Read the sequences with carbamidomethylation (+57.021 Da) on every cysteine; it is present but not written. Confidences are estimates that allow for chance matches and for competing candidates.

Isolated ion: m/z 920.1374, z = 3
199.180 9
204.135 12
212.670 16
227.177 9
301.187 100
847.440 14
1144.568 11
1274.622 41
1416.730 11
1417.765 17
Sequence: LLSSGPQAGFGEINLPAMQAGSSIMPGK (0.60)
Observed mass: 2757.390 Da
Peak annotations:
199.180 9 a2
204.135 12 y2
212.670 16 none
227.177 9 b2
301.187 100 y3
847.440 14 y9
1144.568 11 b12
1274.622 41 y13
1416.730 11 none
1417.765 17 none

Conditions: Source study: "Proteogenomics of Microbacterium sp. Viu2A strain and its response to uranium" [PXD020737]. Sample organism: Microbacterium sp. Proteins separated briefly by SDS-PAGE, excised as polyacrylamide bands, trypsin-digested; peptides analysed by nanoLC-MS/MS on a Q Exactive HF with a 180-min gradient. Sample conditions: strain: Viu2A. Protease for the digest: trypsin. Analysis was carried out on Q Exactive HF.